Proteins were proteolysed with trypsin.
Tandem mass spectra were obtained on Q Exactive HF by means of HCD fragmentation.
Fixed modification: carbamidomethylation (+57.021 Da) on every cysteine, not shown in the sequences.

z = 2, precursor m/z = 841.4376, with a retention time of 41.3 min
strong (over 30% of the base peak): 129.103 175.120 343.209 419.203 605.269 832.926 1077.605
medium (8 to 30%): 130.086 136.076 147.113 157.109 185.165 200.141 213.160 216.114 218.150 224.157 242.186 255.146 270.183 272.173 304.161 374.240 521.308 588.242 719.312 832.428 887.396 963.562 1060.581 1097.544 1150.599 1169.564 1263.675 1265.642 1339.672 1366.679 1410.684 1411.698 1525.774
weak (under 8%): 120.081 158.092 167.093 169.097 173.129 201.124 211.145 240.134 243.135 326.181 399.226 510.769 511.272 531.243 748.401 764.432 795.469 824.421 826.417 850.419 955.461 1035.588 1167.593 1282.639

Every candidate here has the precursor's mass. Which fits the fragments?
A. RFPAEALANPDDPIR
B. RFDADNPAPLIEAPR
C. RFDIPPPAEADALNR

RFDADNPAPLIEAPR, choice B.

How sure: secure, 99%
Fragment matches: y(1) = 175.12; y(2) = 272.17; y(3) = 343.21; y(7) = 795.47; y(9) = 963.56; y(10) = 1077.61; y(12) = 1263.68; y(14) = 1525.77; b(3) = 419.20; b(5) = 605.27; b(6) = 719.31; b(8) = 887.40; b(10) = 1097.54; b(12) = 1339.67; b(13) = 1410.68; y(1)-H2O = 157.11; y(1)-NH3 = 158.09; y(2)-NH3 = 255.15; y(3)-NH3 = 326.18; y(10)-NH3 = 1060.58; b(5)-NH3 = 588.24; precursor-H2O^2+ = 832.43; precursor-NH3^2+ = 832.93; int(PA) = 169.10; int(PL) = 211.15; int(IE) = 243.14; imm. F = 120.08; b(13) isotope = 1411.70